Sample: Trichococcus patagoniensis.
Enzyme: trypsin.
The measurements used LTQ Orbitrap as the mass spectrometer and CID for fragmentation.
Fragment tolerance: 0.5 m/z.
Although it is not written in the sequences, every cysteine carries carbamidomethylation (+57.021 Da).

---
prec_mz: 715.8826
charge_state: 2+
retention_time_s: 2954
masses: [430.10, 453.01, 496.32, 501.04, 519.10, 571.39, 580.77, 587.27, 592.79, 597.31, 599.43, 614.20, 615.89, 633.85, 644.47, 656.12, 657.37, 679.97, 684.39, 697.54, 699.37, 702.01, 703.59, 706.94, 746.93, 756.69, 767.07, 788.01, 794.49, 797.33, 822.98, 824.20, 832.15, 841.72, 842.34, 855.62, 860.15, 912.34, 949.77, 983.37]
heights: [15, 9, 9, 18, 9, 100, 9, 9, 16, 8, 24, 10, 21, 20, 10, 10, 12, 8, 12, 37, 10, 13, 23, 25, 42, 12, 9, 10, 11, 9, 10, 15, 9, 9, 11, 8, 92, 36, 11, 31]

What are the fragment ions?
b(5)-H2O at 430.10; b(6)-H2O at 501.04; b(6) at 519.10; y(4) at 571.39; y(5) at 684.39; prec-H2O²⁺ at 706.94; b(8) at 746.93; y(6) at 797.33; b(9) at 860.15; y(7) at 912.34; y(8) at 983.37

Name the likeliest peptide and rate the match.
FGDGAADLLPIWR
Chance of being right: 99%

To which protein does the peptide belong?
NH(3)-dependent NAD(+) synthetase (nadE, A0A2T5IMI2), residues 175 to 187.